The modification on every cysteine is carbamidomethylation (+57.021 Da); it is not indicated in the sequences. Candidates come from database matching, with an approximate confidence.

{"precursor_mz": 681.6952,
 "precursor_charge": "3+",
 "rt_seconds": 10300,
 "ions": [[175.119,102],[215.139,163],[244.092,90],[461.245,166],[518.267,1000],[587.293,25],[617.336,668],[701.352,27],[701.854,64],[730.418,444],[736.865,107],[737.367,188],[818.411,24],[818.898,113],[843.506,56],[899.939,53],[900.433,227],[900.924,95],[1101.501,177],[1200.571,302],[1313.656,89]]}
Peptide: DAGIDASKIDDVILVGGQTR
Conf.: fairly confident
Precursor error: -0.3 ppm
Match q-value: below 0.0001
From protein: Chaperone protein DnaK (dnaK, Q88DU2)
Location: 326-345
Species: Pseudomonas putida
Observed mass: 2042.064 Da
Ions assigned: {"y1": 175.12, "b3": 244.09, "y4": 461.25, "y5": 518.27, "y6": 617.34, "y7": 730.42, "y8": 843.51, "b11": 1101.50, "b12": 1200.57, "b13": 1313.66}

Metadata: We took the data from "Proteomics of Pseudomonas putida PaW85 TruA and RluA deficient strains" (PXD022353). Sample species: Pseudomonas putida KT2440. Sample conditions: strain: PaW85 (KT2440 isogenic); material: whole cells; genotype: rluA deletion; medium: M9 glucose + casamino acids; time: mid-log phase. The proteins underwent trypsin digestion. MS used: LTQ Orbitrap XL.